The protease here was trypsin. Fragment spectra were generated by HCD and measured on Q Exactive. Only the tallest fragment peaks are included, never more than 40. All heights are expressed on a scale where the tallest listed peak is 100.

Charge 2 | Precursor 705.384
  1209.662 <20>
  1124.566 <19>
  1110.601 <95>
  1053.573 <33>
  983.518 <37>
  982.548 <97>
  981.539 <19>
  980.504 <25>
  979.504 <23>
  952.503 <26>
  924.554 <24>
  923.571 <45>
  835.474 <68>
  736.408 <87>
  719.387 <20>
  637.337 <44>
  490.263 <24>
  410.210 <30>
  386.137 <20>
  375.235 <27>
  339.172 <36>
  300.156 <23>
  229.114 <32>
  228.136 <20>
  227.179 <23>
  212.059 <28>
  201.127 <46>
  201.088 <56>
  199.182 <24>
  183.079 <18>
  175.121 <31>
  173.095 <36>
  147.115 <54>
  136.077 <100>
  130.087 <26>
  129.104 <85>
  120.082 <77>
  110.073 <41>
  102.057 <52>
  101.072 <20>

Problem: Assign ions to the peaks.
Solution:
- 175.12: y1 +R
- 375.24: y3 +IS
- 490.26: y4 +D
- 637.34: y5 +F
- 736.41: y6 +V
- 835.47: y7 +V
- 982.55: y8 +F
- 1053.57: y9 +A
- 1110.60: y10 +G
- 1209.66: y11 +V
- 201.09: b2 +EA
- 300.16: b3 +V
- 719.39: y6-NH3
- 183.08: b2-H2O
- 339.17: b4-H2O
- 410.21: b5-H2O
- 102.06: a1
- 173.10: a2
- 228.14: int(AVG)
- 120.08: imm(F)

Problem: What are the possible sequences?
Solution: EAVGAFVVFDISR
Reliability: very high, 99%

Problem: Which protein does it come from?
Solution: Ras-related protein Rab-32 (RAB32, Q13637), residues 98 to 110.

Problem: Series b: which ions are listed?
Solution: b2 and b3.